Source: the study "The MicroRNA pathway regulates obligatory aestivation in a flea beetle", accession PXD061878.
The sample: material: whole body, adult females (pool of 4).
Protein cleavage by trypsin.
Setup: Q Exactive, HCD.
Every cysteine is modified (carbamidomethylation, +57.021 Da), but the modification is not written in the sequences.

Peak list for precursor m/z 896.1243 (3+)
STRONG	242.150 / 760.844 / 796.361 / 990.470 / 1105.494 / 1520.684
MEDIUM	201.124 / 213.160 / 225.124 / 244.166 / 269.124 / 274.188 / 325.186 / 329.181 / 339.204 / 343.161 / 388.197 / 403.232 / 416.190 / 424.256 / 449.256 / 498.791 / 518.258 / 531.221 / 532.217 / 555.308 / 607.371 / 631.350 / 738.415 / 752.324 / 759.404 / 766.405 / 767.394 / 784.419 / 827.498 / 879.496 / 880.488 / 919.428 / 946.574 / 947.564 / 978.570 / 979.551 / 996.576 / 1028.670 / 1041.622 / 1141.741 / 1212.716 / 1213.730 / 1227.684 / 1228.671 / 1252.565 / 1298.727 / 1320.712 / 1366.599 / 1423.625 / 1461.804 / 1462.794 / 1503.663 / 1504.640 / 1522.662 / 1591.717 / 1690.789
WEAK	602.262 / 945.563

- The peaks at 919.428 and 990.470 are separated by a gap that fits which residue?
  gap=71.042; residue=alanine (A); residue mass=71.037

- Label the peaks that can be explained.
  274.188 is y2 | 403.232 is y3 | 518.258 is y4 | 759.404 is y6 | 919.428 is y7 | 990.470 is y8 | 1105.494 is y9 | 1252.565 is y10 | 1366.599 is y11 | 1423.625 is y12 | 1520.684 is y13 | 760.844 is y13 2+ | 1591.717 is y14 | 796.361 is y14 2+ | 1690.789 is y15 | 242.150 is b2 | 784.419 is b7 | 996.576 is b9 | 1503.663 is y13-NH3 | 752.324 is y13-NH3 2+ | 225.124 is b2-NH3 | 325.186 is b3-H2O | 424.256 is b4-H2O | 766.405 is b7-H2O | 767.394 is b7-NH3 | 879.496 is b8-H2O | 880.488 is b8-NH3 | 978.570 is b9-H2O | 979.551 is b9-NH3 | 201.124 is TV internal | 213.160 is VL internal | 269.124 is PGN internal | 329.181 is QTV internal | 343.161 is LDN internal | 531.221 is PGNFD internal | 602.262 is PGNFDA internal

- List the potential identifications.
  1) IQTVLDNLVVAPGNFDACQLDEVR 99%

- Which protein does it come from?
  DZF domain-containing protein (PSYICH_LOCUS2487, A0A9P0G872), residues 82 to 105.

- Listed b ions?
  b2, b7 and b9.